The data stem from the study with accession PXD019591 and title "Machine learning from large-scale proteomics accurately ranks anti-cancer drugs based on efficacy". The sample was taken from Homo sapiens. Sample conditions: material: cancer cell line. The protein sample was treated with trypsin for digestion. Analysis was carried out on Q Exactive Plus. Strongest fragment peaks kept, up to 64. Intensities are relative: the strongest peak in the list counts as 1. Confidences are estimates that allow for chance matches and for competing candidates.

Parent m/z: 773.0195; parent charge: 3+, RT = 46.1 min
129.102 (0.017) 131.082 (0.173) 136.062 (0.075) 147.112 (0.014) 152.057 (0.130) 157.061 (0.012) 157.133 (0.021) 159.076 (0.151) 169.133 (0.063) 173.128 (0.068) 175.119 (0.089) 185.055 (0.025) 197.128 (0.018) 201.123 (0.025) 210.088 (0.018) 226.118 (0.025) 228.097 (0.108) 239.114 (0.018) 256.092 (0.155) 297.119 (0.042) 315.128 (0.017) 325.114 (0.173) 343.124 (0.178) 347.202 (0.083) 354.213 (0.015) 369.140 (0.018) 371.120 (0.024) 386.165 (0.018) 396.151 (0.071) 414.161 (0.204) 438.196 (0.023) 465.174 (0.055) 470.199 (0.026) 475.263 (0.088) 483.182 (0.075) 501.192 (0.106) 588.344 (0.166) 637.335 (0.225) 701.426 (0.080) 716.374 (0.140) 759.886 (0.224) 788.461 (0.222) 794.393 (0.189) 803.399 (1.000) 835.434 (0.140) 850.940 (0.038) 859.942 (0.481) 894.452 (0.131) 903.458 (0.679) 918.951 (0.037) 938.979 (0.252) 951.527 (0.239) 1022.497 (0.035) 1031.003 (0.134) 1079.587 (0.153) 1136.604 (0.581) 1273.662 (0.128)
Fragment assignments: 803.40 -> y15²⁺; 903.46 -> y17²⁺; 1136.60 -> y10; 859.94 -> y16²⁺; 938.98 -> y18²⁺; 951.53 -> y8; 637.34 -> y11²⁺; 759.89 -> y14²⁺; 788.46 -> y7; 414.16 -> b5-H3PO4; 794.39 -> y15-H2O²⁺; 343.12 -> b4-H3PO4; 131.08 -> a2; 588.34 -> y5; 1079.59 -> y9; 159.08 -> b2; 716.37 -> y13²⁺; 1031.00 -> y20-H3PO4²⁺; 894.45 -> y17-H2O²⁺; 1273.66 -> y11; 228.10 -> b3-H3PO4; 501.19 -> b6-H3PO4; 175.12 -> y1; 475.26 -> y4; 347.20 -> y3; 701.43 -> y6; 173.13 -> internal SI-CO; 850.94 -> y16-H2O²⁺; 201.12 -> internal SI; 239.11 -> internal TH
Proposed sequence: SAS(ph)DASISSGTHGQYSILQTAR, probability 0.98
Elemental formula: C92H150N29O39P
Calculated monoisotopic mass: 2316.0383 Da
Mass error: -0.7 ppm
Residues the ladder does not order: S1-A2, S3-D4, G10-T11, T20-A21